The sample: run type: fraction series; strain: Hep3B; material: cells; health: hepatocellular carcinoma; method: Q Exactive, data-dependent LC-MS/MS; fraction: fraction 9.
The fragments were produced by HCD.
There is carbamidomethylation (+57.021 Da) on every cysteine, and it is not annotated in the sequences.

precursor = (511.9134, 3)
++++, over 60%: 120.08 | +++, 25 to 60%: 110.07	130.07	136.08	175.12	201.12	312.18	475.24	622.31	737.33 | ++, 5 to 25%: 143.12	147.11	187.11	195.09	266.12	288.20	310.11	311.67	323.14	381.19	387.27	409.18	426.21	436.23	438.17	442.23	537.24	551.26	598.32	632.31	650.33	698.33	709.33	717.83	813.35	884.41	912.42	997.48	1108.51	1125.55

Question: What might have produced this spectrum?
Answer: VDGHQLFDFYHR
ID confidence: 0.99
Next best: none found

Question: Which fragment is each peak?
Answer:
110.07,immonium H
120.08,immonium F
136.08,immonium Y
175.12,y1
187.11,a2
195.09,int GH
266.12,int HQ
310.11,int DGH
312.18,y2
323.14,int GHQ
381.19,a4
409.18,b4
436.23,int GHQL
438.17,int DGHQ
475.24,y3
537.24,b5
622.31,y4
632.31,b6-H2O
650.33,b6
709.33,y11-NH3 2+
717.83,y11 2+
737.33,y5
884.41,y6
912.42,b8
997.48,y7
1108.51,y8-NH3
1125.55,y8

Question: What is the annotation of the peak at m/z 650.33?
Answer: What appears at m/z 650.33 is b6, namely the first 6 residues (VDGHQL), charge 1+.

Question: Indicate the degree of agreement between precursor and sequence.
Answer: The expected m/z is 511.9126, making the error +1.5 ppm.